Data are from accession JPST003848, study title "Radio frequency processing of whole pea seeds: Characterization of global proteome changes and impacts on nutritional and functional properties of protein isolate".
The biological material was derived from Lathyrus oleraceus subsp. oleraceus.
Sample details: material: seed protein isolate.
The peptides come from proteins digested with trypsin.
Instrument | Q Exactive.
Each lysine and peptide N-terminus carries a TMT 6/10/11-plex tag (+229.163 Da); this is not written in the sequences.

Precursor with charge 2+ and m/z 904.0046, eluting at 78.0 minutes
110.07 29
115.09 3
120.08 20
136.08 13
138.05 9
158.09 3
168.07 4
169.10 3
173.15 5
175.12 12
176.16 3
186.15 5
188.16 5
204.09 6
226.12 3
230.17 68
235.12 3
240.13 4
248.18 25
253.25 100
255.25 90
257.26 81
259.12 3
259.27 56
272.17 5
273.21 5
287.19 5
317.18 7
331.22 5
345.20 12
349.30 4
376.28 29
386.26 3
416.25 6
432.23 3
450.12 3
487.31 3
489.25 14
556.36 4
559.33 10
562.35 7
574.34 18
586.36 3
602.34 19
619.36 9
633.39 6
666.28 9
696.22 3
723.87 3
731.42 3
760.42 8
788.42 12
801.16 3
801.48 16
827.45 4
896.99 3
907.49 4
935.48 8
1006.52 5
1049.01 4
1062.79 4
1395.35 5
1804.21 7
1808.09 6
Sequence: DSGLWFAPAAWK, 99%
Modifications: only the fixed ones; Formula: C82[13C]8H129N17[15N]2O20; Calculated monoisotopic mass: 1805.9870 Da; Matched intensity: 30%; Backbone bonds with an ion: 10 of 11; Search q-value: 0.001; Taxon: Pisum sativum; Precursor neutral mass: 1805.995 Da; Residues the ladder does not order: P8-A9
Annotation: 230.17 intact tag, 376.28 y1, 120.08 immonium F, 602.34 b4, 574.34 a4, 801.48 y5, 489.25 b3, 788.42 b5, 345.20 b1, 935.48 b6, 760.42 a5, 562.35 y2, 633.39 y3, 1006.52 b7, 907.49 a6, 432.23 b2